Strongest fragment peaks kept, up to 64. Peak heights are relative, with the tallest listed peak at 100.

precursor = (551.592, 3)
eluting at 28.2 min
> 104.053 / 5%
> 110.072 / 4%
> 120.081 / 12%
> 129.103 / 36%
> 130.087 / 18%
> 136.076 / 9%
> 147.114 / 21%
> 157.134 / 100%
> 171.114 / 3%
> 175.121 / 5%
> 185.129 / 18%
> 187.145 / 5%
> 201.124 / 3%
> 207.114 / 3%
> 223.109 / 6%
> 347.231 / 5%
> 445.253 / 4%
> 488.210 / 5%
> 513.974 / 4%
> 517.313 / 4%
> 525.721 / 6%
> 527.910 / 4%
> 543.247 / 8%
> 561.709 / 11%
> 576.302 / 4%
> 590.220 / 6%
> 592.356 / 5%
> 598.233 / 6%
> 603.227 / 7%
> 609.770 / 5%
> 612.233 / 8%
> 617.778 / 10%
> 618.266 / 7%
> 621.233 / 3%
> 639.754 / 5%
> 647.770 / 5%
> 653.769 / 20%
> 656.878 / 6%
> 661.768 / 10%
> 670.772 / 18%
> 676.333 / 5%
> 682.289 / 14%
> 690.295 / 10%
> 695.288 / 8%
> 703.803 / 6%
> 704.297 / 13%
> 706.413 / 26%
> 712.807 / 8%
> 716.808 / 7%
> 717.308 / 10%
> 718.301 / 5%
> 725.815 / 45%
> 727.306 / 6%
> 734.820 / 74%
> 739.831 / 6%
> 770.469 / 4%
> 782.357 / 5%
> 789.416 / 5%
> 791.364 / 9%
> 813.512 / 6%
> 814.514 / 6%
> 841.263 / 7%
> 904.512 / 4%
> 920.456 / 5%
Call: AISYDGIGYVNDTVK + a calcium ion in place of two protons (+37.947 Da) (site open) (prob. 0.40)
Observed mass: 1651.754 Da
Assignments:
157.134 → a2
734.820 → y13++
725.815 → y13-H2O++
129.103 → y1-H2O
147.114 → y1
185.129 → b2
130.087 → y1-NH3
791.364 → y14++
136.076 → imm Y
782.357 → y14-H2O++
609.770 → y11++
347.231 → y3
527.910 → y14+++
576.302 → y5
171.114 → int. GI
201.124 → int. IS

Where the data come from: The study covers Nitratidesulfovibrio vulgaris str. Hildenborough and Methanococcus maripaludis S2. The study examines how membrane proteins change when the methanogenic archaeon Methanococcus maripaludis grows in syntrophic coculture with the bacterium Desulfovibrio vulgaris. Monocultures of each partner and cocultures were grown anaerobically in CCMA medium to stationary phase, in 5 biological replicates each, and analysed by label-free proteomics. Experimental condition: material: whole cells; medium: CCMA medium, anaerobic, 37 °C; time: stationary phase. Digest: trypsin. MS/MS on Orbitrap Exploris 480, fragmentation by HCD.